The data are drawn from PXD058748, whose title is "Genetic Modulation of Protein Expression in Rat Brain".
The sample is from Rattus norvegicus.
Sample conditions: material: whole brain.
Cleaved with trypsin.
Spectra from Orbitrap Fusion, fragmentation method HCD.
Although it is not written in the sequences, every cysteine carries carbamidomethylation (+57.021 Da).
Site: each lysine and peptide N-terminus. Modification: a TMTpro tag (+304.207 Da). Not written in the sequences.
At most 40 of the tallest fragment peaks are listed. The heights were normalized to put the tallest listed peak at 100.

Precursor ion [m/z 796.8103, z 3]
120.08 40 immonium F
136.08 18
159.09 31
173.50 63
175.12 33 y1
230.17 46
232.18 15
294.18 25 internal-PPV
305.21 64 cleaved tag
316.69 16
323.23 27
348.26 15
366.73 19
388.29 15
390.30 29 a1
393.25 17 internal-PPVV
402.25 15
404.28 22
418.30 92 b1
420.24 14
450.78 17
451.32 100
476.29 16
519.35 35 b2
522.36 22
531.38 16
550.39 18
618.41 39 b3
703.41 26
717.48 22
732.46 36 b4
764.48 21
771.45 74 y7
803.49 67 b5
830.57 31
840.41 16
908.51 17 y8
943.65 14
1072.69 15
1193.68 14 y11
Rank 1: LTVNAPPVVTALHPAPAFLR [90%]
Error: +3.2 ppm
Cleavages seen: 9 of 19
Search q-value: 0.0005
Measured neutral mass: 2387.409 Da
Stretches of unproven order: P6-V9, T10-L12, P14-L19